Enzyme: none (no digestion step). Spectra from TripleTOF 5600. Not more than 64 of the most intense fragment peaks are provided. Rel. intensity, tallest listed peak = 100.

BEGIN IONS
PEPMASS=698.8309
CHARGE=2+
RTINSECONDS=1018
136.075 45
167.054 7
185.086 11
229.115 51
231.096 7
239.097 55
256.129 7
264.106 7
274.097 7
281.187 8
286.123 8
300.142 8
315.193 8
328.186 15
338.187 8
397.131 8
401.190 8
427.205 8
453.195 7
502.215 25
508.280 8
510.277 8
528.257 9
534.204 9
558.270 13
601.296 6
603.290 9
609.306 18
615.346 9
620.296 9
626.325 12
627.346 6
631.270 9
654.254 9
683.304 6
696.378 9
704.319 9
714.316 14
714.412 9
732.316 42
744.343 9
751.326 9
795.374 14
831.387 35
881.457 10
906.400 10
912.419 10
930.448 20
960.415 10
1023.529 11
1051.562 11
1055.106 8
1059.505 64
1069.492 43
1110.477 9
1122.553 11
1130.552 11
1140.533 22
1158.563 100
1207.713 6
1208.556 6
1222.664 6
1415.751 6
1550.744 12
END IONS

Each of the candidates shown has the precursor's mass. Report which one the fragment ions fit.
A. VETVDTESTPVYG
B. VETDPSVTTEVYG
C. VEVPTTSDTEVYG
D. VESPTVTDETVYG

C, peptide VEVPTTSDTEVYG. Matched b and y ions: 4 for A, 5 for B, 9 for C and 5 for D.

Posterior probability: 99%
Assignments: {"b11": 1158.563, "b10": 1059.505, "y2": 239.097, "b2": 229.115, "imm(Y)": 136.075, "y10": 1069.492, "internal PTTSD": 502.215, "b11-H2O": 1140.533, "b9": 930.448, "b6-H2O": 609.306, "b3": 328.186, "b9-H2O": 912.419, "b7-H2O": 696.378, "b5-H2O": 508.280, "y3": 338.187, "internal TE": 231.096, "y6": 683.304, "b6": 627.346}